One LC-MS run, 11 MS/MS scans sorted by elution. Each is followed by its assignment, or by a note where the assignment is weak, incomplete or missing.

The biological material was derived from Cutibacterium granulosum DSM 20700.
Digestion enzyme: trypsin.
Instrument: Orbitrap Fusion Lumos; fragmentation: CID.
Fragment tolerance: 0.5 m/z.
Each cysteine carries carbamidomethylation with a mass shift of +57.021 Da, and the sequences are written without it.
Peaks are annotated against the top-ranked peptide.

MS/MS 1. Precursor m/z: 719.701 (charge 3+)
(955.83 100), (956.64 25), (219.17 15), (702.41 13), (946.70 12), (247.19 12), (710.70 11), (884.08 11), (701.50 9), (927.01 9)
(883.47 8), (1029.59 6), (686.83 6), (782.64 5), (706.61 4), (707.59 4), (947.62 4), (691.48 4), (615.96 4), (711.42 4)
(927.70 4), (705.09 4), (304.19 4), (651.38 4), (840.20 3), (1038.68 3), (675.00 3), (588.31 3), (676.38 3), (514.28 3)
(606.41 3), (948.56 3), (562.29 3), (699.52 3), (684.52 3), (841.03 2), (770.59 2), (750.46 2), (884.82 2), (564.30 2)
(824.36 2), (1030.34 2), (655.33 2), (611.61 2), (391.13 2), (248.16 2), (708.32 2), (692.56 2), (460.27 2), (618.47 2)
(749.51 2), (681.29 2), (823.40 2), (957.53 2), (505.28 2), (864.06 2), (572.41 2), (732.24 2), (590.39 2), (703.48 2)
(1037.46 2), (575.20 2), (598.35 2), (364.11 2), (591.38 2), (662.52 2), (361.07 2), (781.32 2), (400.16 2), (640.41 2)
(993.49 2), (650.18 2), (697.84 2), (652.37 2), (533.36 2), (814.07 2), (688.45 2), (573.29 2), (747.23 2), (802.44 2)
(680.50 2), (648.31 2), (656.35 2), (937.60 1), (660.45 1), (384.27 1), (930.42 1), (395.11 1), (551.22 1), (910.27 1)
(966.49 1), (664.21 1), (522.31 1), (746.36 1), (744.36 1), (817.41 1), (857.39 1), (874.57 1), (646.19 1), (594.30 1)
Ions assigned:
782.64  y14++
840.20  y15++ +D
883.47  y16++ +S
927.01  y17++ +S
955.83  y18++ +G
247.19  b2 +VF
304.19  b3 +G
391.13  b4 +S
946.70  y18-H2O++
460.27  b5-H2O
676.38  b7-H2O
219.17  a2
Likeliest peptide: VFGSSDTDITVVHQQGPGRR selected as M+1
Match confidence: weak
Runners-up: VFGSSDTDITVVHQ(deam)QGPGRR, very weak; VFGSSDTDITVVHQQ(deam)GPGRR, very weak
From protein: Coenzyme A biosynthesis bifunctional protein CoaBC (coaBC, A0A9X5LV05)

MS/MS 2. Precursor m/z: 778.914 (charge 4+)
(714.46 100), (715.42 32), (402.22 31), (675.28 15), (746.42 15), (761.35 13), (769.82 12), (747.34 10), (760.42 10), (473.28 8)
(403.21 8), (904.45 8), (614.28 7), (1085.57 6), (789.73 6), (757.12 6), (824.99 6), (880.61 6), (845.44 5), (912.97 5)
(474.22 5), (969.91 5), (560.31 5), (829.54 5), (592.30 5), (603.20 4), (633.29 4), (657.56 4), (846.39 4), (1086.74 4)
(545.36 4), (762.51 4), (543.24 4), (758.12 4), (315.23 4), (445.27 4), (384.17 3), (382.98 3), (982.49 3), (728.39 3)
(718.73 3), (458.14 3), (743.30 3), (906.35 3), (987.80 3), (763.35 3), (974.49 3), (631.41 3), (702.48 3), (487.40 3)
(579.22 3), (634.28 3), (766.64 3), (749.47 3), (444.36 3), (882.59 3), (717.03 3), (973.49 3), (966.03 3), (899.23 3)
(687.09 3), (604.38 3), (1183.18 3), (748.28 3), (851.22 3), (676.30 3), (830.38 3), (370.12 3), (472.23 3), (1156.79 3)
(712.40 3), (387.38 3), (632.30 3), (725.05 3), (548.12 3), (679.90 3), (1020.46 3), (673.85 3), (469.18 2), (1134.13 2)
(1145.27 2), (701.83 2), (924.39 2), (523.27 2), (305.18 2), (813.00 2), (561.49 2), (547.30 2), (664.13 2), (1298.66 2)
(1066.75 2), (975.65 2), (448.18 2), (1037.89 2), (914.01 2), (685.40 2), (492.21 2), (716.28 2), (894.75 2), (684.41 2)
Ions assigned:
305.18  y3 +SAK
402.22  y4 +P
473.28  y5 +A
560.31  y6 +S
675.28  y7 +D
746.42  y8 +A
845.44  y9 +V
973.49  y10 +Q
728.39  y8-H2O
403.21  y4 iso1
561.49  y6 iso1
676.30  y7 iso1
Likeliest peptide: KSAPDVDGKPALSVANSSVITTQVADSAPSAK selected as M+1
Match confidence: moderate
Runners-up: KSAPDVDGKPALSVAN(deam)SSVITTQVADSAPSAK, very weak

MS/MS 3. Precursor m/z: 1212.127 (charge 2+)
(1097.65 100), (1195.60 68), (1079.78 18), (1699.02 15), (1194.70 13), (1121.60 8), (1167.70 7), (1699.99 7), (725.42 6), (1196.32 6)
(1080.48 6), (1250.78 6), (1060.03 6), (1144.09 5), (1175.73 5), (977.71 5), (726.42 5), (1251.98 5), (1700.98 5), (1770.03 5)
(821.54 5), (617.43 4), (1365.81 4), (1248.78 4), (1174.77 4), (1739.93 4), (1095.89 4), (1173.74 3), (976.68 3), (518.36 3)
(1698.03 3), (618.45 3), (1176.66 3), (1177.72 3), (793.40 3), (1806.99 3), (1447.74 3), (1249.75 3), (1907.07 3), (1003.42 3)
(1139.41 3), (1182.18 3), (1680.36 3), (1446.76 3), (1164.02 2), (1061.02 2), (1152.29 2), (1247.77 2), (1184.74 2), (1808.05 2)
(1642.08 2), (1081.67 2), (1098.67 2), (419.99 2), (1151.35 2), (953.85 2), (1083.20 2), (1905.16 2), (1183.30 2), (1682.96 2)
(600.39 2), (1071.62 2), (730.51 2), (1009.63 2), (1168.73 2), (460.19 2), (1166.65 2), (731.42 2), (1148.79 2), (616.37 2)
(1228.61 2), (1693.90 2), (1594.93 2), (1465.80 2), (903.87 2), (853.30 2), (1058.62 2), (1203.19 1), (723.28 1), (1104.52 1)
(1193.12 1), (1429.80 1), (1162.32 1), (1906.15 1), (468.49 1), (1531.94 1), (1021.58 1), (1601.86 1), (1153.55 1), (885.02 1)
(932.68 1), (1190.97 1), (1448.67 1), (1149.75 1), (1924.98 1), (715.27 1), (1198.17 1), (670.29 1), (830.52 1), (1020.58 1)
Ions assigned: none made
Likeliest peptide: not identified

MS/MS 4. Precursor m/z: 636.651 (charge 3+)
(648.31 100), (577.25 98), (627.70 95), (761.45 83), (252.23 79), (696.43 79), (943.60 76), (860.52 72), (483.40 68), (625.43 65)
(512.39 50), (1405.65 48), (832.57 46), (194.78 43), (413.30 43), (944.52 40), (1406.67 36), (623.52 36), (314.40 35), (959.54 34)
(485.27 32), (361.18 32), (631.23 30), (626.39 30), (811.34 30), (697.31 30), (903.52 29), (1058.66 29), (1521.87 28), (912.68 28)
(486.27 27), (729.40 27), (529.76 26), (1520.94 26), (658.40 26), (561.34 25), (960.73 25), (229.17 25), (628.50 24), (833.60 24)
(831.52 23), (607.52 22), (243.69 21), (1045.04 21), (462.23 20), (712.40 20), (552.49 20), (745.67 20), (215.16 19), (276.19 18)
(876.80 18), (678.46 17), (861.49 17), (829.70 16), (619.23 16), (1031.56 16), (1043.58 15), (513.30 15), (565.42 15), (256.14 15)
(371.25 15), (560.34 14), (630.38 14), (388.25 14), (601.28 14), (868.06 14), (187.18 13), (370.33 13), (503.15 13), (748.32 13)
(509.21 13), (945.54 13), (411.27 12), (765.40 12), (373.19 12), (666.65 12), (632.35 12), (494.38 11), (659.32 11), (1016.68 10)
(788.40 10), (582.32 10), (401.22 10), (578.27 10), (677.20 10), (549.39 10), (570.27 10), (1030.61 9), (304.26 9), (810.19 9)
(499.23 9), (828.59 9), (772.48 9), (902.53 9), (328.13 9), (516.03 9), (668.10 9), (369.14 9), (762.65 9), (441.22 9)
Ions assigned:
388.25  y3 +GRR
194.78  y3++
503.15  y4 +N(deam)
252.23  y4++
765.40  y6 +FD
483.40  y8++ +SL
361.18  y9+++ +D
876.80  y15++
401.22  b3 +RML
658.40  b5 +QE
729.40  b6 +A
828.59  b7 +V
943.60  b8 +D
1030.61  b9 +S
516.03  b9++
1405.65  b12 +LFD
370.33  y3-H2O
371.25  y3-NH3
485.27  y4-H2O
601.28  y5-NH3
748.32  y6-NH3
712.40  b6-NH3
373.19  a3
811.34  b7-NH3 or y14++
659.32  b5 iso1
944.52  b8 iso1
1406.67  b12 iso1
Likeliest peptide: RMLQEAVDSLFDN(deam)GRR
Match confidence: very strong
Runners-up: none found
From protein: DNA-directed RNA polymerase subunit beta' (rpoC, A0A9X5LVD1)

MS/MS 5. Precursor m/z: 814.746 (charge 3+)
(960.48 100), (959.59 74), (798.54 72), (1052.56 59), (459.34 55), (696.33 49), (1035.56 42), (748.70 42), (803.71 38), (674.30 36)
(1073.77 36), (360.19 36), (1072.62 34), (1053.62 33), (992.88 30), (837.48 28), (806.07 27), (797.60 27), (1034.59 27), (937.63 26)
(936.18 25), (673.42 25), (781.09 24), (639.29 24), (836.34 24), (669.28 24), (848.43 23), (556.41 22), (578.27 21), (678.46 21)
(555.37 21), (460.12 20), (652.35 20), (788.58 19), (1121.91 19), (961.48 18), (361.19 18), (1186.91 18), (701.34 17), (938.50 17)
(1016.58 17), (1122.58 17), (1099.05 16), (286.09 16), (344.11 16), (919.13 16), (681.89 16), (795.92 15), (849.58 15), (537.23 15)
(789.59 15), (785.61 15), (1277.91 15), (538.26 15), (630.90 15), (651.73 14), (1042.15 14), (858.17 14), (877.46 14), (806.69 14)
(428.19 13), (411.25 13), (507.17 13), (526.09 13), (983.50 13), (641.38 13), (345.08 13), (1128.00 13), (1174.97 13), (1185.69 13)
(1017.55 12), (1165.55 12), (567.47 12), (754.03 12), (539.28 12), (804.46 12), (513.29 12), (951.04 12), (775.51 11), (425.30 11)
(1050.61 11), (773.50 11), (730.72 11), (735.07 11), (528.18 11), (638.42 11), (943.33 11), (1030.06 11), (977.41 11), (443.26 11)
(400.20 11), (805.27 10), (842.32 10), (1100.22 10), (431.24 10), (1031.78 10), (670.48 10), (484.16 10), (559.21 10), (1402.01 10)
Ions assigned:
360.19  y3 +NAR
459.34  y4 +V
673.42  y6 +DV
836.34  y7 +Y
937.63  y8 +T
1052.56  y9 +N(deam)
1165.55  y10 +L
1072.62  y19++
428.19  b4
848.43  b8
1034.59  b10 +SV
696.33  b13++ +DQL
803.71  b15++ +N(deam)T
1042.15  b19++
1035.56  y9-NH3
411.25  b4-NH3
1016.58  b10-H2O
849.58  b8 iso1
938.50  y8 iso1
1053.62  y9 iso1
Likeliest peptide: NLAEAHVLSVDQLN(deam)TYDVVNAR
Match confidence: weak
Runners-up: NLAEAHVLSVDQLNTYDVVN(deam)AR, very weak
From protein: Large ribosomal subunit protein uL4 (rplD, U1F7X2)

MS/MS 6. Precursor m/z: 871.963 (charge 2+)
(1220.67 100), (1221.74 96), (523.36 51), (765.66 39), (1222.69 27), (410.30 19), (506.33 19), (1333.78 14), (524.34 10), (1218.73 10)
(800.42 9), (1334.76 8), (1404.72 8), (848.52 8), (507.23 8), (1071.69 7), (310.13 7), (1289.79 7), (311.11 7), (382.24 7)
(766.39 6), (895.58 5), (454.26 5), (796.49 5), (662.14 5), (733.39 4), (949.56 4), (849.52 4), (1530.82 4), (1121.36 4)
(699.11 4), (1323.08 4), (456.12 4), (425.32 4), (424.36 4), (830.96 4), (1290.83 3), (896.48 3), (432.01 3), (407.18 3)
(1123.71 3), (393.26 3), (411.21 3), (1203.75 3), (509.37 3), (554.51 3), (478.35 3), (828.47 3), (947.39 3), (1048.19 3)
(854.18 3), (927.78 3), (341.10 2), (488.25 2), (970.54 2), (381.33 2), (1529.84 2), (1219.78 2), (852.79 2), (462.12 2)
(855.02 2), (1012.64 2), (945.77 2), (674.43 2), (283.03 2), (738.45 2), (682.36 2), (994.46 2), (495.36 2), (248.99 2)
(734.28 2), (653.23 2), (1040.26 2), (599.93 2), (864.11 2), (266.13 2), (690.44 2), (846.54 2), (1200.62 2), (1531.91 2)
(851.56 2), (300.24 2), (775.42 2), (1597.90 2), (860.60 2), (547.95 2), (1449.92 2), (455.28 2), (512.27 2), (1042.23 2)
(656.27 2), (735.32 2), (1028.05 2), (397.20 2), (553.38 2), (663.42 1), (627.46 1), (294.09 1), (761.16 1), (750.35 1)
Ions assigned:
454.26  y3 +CFK
553.38  y4 +V
682.36  y5 +Q(deam)
796.49  y6 +N
895.58  y7 +V
1123.71  y9 +EV
1220.67  y10 +P
1333.78  y11 +I
1529.84  y13 +PV
765.66  y13++
410.30  b4
523.36  b5 +I
848.52  b8 +PEV
1289.79  b12
393.26  b4-NH3
506.33  b5-NH3
382.24  a4
495.36  a5
411.21  b4 iso1
455.28  y3 iso1
507.23  b5-NH3 iso1
524.34  b5 iso1
849.52  b8 iso1
896.48  y7 iso1
1221.74  y10 iso1
1290.83  b12 iso1
1334.76  y11 iso1
Likeliest peptide: VNPVIPEVVNQ(deam)VCFK
Match confidence: weak
Runners-up: VNPVIPEVVN(deam)QVCFK, very weak
From protein: Aspartate ammonia-lyase (aspA, U1EXG3)

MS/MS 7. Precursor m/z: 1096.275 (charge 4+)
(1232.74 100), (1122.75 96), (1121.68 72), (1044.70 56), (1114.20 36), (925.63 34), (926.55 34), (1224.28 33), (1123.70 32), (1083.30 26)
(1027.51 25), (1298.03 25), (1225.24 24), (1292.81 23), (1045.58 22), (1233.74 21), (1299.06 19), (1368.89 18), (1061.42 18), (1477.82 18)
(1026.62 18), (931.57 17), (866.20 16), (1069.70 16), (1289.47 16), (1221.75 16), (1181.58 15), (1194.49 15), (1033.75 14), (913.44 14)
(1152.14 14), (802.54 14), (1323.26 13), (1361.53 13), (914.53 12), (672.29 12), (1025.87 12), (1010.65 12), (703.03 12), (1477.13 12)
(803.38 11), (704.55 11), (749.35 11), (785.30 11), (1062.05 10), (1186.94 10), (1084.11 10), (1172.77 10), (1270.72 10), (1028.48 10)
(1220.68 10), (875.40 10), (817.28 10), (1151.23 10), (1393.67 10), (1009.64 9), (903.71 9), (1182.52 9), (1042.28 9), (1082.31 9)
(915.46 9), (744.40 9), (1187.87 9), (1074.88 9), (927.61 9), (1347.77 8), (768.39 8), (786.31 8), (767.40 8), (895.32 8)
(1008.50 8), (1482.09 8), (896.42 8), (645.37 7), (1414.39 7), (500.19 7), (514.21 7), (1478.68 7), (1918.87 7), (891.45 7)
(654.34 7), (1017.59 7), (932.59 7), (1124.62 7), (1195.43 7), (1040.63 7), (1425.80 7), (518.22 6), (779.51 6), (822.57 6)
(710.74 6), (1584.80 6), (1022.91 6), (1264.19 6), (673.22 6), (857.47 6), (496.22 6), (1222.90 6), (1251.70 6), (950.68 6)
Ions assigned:
1044.70  y9
1181.58  y10 +H
704.55  y12++ +LI
822.57  y14++ +VH
866.20  y15++ +S
931.57  y16++ +M
1224.28  y22++
1298.03  y23++ +M(ox)
1477.13  y26++ +EMV
518.22  b5
1026.62  y9-H2O
672.29  b7-H2O
785.30  b8-H2O
1918.87  b18-NH3
1027.51  b10-H2O or y9-NH3
1151.23  b22-H2O++ or y31+++
1182.52  y10 iso1
Likeliest peptide: TTDVTGN(deam)IELPEGTEMVM(ox)PGDNTTMSVHLIHPVAMEEQLK
Match confidence: weak
Runners-up: TTDVTGNIELPEGTEMVMPGDNTTM(ox)SVHLIHPVAMEEQ(deam)LK, very weak

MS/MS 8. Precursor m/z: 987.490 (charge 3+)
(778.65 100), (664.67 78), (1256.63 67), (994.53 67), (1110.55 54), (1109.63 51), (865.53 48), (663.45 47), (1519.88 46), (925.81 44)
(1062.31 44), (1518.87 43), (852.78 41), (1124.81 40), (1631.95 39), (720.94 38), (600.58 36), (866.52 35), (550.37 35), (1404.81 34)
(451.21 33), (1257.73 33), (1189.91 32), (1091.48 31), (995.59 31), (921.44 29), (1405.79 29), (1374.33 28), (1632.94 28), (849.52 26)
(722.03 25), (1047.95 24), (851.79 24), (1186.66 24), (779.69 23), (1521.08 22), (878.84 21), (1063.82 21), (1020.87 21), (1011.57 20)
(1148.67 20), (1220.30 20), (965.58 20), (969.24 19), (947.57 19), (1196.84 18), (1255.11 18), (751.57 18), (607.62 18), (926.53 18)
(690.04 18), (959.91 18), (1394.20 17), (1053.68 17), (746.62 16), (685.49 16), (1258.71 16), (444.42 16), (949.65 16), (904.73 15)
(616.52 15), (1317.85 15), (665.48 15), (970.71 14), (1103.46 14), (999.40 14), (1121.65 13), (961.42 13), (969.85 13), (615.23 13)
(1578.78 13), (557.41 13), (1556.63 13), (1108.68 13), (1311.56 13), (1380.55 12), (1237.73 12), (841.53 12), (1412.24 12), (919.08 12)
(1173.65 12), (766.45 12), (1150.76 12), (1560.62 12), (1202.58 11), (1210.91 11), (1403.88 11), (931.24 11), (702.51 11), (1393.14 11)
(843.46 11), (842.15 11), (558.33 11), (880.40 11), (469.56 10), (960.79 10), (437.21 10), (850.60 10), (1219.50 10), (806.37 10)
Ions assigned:
451.21  y3 +LYR
550.37  y4 +V
663.45  y5 +L
778.65  y6 +D
865.53  y7 +S
994.53  y8 +E
1109.63  y9 +D
1256.63  y10 +F
1403.88  y11 +F
1518.87  y12 +D
1631.95  y13 +I
1189.91  y19++
1317.85  y22++ +NAA
1374.33  y23++ +L
947.57  b9
600.58  b11++ +N(deam)H
664.67  b12++ +E
1556.63  b14 +ID
852.78  b15++ +F
925.81  b16++ +F
1091.48  b19++ +DES
1255.11  b22++ +DLV
1393.14  b24++ +LY
702.51  y11++ or b7-NH3
949.65  y15++ or y24+++
779.69  y6 iso1
995.59  y8 iso1
1257.73  y10 iso1
1519.88  y12 iso1
1632.94  y13 iso1
Likeliest peptide: IVLNAAHEVN(deam)HEIDFFDESDLVLYR selected as M+1
Match confidence: weak
Runners-up: IVLN(deam)AAHEVNHEIDFFDESDLVLYR selected as M+1, very weak
From protein: L-serine dehydratase (H641_08722, U1EUG2)

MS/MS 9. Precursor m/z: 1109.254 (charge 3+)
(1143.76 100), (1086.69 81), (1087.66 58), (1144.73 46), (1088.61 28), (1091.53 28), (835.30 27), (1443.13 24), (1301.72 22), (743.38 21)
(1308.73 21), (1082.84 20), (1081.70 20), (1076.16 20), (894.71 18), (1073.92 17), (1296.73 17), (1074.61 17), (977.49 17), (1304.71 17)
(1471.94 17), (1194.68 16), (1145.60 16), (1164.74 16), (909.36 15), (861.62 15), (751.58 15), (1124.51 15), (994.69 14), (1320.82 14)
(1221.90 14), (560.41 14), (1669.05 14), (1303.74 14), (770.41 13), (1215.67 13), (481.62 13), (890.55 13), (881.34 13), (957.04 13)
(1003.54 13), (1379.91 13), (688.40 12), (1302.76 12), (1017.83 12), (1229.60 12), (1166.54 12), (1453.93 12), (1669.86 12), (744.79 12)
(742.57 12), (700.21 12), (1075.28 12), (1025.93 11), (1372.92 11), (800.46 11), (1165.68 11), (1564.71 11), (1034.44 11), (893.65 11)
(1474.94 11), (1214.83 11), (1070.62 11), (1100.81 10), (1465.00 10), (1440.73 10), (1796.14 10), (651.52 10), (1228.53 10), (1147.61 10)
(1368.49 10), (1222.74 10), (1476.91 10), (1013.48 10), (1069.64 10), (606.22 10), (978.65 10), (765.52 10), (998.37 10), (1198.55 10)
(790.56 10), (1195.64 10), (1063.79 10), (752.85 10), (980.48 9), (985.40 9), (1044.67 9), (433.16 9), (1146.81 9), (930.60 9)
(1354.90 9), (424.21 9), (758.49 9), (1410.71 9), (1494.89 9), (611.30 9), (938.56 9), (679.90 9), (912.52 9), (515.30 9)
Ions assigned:
1086.69  y10
1143.76  y11 +G
1214.83  y12 +A
1301.72  y13 +S
1372.92  y14 +A
1471.94  y15 +V
1796.14  y18 +NPI
1081.70  y21++ +PLR
994.69  b9
1164.74  b11 +GL
1013.48  b19++
1069.64  y10-NH3
1453.93  y15-H2O
651.52  y13++ or y19+++
1087.66  y10 iso1
1144.73  y11 iso1
1165.68  b11 iso1
1302.76  y13 iso1
Likeliest peptide: SVDLSTN(deam)YLGLPLRNPIVASAGPIQQTTDGVK
Match confidence: moderate
Runners-up: none found

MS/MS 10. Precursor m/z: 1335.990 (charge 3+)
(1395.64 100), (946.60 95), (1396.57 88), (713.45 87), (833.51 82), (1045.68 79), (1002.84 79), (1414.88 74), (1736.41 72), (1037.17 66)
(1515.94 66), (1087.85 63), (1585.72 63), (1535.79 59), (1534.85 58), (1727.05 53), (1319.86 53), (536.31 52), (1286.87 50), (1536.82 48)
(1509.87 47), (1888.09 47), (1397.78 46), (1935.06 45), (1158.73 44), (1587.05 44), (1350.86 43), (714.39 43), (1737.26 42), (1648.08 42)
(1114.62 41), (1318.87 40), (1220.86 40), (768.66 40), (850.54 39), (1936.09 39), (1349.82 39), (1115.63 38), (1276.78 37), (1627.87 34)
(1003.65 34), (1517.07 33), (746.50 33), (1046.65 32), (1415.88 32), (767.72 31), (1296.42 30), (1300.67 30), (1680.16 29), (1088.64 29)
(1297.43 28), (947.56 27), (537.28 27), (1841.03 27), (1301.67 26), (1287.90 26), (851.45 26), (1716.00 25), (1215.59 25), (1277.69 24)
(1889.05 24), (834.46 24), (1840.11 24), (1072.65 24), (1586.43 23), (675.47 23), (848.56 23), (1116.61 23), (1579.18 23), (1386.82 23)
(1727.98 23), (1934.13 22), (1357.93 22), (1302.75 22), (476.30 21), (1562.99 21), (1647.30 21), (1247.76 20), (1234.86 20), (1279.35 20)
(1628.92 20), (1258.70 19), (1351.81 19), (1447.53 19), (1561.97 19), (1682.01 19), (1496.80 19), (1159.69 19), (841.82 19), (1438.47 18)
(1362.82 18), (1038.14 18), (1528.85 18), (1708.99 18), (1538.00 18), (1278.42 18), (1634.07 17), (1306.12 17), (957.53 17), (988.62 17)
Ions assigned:
713.45  y6
850.54  y7 +H
1114.62  y9 +TY
1300.67  y11 +SV
1534.85  y13 +PH
1682.01  y14 +F
841.82  y14++
1279.35  y23++
536.31  b4
746.50  b6 +LP
1234.86  b10
1349.82  b11 +D
675.47  b11++
1561.97  b13 +VL
1934.13  b17
1045.68  b19++ +VG
1496.80  b27++
1647.30  b29++ +YH
714.39  y6 iso1
851.45  y7 iso1
1301.67  y11 iso1
1535.79  y13 iso1
1562.99  b13 iso1
Likeliest peptide: RTYDLPEFLVDVLGVTDVGAYFPHSVTYHPSCHGR selected as M+1
Match confidence: weak
Runners-up: RTYDLPEFLVDVLGVTDVGAYFPHSVTYHPSCHGR(cit), very weak

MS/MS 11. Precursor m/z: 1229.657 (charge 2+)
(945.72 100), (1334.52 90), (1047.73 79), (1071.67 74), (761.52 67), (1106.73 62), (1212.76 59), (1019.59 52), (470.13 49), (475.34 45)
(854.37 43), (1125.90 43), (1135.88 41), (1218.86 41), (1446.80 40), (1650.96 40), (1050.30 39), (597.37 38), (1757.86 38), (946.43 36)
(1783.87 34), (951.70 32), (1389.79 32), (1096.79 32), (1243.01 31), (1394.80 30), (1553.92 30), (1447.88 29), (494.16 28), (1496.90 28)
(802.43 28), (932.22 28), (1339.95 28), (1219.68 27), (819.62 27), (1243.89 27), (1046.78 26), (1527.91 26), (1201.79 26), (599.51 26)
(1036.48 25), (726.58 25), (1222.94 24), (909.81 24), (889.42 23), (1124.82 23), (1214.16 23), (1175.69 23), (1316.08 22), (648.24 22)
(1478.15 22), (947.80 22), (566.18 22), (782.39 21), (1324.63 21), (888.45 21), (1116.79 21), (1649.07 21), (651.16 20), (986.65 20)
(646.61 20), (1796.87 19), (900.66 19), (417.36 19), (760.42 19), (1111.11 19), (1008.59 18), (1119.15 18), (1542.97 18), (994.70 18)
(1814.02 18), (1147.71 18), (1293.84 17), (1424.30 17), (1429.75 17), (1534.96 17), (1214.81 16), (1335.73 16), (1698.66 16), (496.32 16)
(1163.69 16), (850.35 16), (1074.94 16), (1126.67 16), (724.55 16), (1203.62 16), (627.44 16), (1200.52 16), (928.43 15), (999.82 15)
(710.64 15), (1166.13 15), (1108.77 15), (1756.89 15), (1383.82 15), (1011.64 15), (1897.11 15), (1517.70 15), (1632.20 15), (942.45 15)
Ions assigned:
475.34  y4
760.42  y7 +N(deam)GL
889.42  y8 +Q(deam)
946.43  y9 +G
1047.73  y10 +T
1334.52  y13 +DAT
724.55  y14++ +L
1011.64  b10
1124.82  b11 +L
1814.02  b18
627.44  y6-H2O
928.43  y9-H2O
1429.75  y14-H2O
1106.73  b11-H2O
1796.87  b18-NH3
Likeliest peptide: LASVSEVLLVLDATTGQ(deam)N(deam)GLTQAR
Match confidence: very weak
Runners-up: none found